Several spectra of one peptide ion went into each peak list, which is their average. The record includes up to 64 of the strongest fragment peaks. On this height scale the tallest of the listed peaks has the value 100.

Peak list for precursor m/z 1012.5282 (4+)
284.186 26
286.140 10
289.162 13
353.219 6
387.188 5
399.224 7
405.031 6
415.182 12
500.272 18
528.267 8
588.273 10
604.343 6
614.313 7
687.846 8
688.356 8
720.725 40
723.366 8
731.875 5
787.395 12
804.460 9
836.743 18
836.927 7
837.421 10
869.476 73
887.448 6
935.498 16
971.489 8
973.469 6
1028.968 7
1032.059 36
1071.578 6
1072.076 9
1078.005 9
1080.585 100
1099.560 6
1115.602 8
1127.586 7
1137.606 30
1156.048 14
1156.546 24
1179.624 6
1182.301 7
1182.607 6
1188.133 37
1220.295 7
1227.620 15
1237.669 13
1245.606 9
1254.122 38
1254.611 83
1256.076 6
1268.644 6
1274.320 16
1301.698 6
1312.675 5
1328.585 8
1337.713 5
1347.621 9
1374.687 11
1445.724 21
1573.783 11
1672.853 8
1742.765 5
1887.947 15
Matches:
#1 IIYDYFRQQFAQVTNPPIDPLREAHVMSLATSIGR (prob. 0.90)
Molecular formula: C183H284N50O52S
Theoretical neutral mass: 4046.0836 Da
Explained intensity: 57%
Bonds covered: 14 of 34
Organism: Escherichia coli
Peak assignments: 604.343: y6, 804.460: y8, 935.498: y9, 869.476: y16(2+), 1032.059: y19(2+), 1080.585: y20(2+), 720.725: y20(3+), 1137.606: y21(2+), 1188.133: y22(2+), 1237.669: y23(2+), 1301.698: y24(2+), 1274.320: y33(3+), 1099.560: b8, 1227.620: b9, 614.313: b9(2+), 1374.687: b10, 687.846: b10(2+), 1445.724: b11, 723.366: b11(2+), 1573.783: b12, 787.395: b12(2+), 1672.853: b13, 836.927: b13(2+), 887.448: b14(2+), 1887.947: b15, 1071.578: y20-18(2+), 1072.076: y20-17(2+), 1179.624: y22-17(2+), 688.356: b10(2+) M+1, 837.421: b13(2+) M+1

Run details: The sample material stems from Escherichia coli. Method used for fragmentation: HCD.